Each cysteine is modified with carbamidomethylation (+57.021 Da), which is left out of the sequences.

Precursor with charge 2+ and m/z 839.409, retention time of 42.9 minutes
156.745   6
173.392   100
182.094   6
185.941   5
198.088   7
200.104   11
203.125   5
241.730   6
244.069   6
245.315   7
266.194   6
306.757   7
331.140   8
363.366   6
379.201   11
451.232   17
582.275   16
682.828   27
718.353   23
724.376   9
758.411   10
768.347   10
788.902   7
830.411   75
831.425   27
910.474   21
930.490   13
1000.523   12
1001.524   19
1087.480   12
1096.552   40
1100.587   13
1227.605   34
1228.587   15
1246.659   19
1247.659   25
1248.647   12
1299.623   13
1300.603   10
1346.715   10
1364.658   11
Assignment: EIAHMWFGDLVTMK, near certain
Chemical formula: C77H116N18O20S2
Calculated monoisotopic mass: 1676.8055 Da
Explained intensity: 44%
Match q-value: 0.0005
Protein match: Aminopeptidase (pepN, A0A0D8FXE1)
Protein's organism: Ferrimicrobium acidiphilum
Measured neutral mass: 1676.803 Da
Cleavage: one end was not made by the enzyme
Residues the ladder does not order: E1-I2, F7-D9, L10-V11, T12-K14
Interpreted peaks: 379.201 -> y3, 910.474 -> y8, 1096.552 -> y9, 1227.605 -> y10, 1364.658 -> y11, 682.828 -> y11++, 718.353 -> y12++, 451.232 -> b4, 582.275 -> b5, 768.347 -> b6, 1087.480 -> b9, 1299.623 -> b11, 830.411 -> p-H2O++

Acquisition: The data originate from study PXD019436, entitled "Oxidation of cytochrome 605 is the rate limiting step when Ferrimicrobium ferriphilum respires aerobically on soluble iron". This sample is of Ferrimicrobium acidiphilum DSM 19497 origin. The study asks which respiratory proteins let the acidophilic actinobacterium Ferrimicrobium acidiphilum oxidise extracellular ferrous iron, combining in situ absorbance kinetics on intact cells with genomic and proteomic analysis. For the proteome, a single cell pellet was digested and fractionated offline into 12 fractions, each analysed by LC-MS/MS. Sample details: run type: fraction series; strain: DSM 19497; material: cells; fraction: basic reverse phase fraction 03. Digestion was done with trypsin. Spectra were acquired by HCD fragmentation; the instrument was Orbitrap Fusion.